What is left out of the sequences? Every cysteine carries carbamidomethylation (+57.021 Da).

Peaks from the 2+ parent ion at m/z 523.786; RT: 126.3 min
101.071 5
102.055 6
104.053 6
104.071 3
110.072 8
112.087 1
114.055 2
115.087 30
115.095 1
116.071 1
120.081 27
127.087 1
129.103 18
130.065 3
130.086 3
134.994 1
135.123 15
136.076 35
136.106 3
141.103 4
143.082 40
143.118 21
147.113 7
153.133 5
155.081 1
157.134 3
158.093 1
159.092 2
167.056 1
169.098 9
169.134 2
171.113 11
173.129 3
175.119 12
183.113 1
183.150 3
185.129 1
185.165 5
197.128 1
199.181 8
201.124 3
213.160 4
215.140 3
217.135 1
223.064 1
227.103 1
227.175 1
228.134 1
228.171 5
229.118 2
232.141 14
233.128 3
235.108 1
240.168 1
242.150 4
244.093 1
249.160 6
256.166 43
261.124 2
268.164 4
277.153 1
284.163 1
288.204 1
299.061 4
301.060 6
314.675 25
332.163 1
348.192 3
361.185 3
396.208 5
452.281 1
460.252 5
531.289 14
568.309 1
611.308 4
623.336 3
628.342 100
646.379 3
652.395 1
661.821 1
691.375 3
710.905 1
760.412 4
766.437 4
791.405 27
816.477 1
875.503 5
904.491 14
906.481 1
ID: (carb)-VIYPAVEGR, near certain, 99%
Modified residues: carbamylation on the N-terminus | Elemental formula: C47H75N13O14 | Share of listed intensity explained: 68% | Bond coverage: 8 of 8 | From protein: 5'-nucleotidase (NT5E, P21589) | Location: 537-545 | Taxon: Homo sapiens | Neutral mass: 1045.557 Da
Fragment assignments:
y(6)	628.342
b(2)	256.166
b(1)	143.082
imm(Y)	136.076
a(1)	115.087
y(7)	791.405
y(6)^2+	314.675
internal-AV-28	143.118
y(5)	531.289
y(8)	904.491
y(2)	232.141
y(1)	175.119
internal-AV	171.113
internal-PA	169.098
internal-IY-28	249.160
imm(E)	102.055
y(4)	460.252
a(2)	228.171
y(7)^2+	396.208
internal-PA-28	141.103
internal-PAV	268.164
y(3)	361.185
internal-YP-28	233.128
internal-VE-28	201.124
internal-YP	261.124
internal-VE	229.118
y(1)-17	158.093
internal-YPA	332.163
imm(R-17)	112.087
internal-IY	277.153

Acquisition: Sample from Homo sapiens. Proteins were subjected to digestion with trypsin. The method of fragmentation was HCD.